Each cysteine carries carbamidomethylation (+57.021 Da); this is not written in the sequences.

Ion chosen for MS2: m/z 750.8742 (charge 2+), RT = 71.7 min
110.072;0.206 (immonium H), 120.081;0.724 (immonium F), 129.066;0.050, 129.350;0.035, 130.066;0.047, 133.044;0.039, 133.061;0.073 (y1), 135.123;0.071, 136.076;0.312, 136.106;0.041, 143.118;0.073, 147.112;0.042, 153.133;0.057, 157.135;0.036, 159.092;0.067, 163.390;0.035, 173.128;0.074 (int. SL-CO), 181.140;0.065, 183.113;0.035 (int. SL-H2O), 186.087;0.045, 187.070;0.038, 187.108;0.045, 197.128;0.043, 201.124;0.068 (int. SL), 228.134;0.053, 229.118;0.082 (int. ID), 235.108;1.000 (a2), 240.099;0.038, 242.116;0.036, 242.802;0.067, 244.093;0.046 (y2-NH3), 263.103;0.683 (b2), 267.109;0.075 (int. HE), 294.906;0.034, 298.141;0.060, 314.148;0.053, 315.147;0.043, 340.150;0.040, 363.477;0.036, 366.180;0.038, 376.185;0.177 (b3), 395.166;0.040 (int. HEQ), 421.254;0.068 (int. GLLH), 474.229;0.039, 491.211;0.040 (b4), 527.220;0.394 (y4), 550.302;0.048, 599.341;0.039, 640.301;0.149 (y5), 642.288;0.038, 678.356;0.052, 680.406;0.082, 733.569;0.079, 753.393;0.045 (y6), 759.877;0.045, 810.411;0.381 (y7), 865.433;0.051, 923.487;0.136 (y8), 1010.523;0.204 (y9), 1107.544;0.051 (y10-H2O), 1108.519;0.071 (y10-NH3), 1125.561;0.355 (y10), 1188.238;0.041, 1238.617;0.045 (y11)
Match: DFIDSLGLLHEQN
Probability: 0.99
Chemical formula: C66H101N17O23
Intensity explained: 71%
Bonds covered: 9 of 12
From protein: Eukaryotic translation initiation factor 3 subunit M (EIF3M, Q7L2H7)
Residues: 261-273
Stretches of unproven order: D1-F2, H10-Q12

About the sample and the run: organism=Homo sapiens. The spectra were recorded with HCD fragmentation.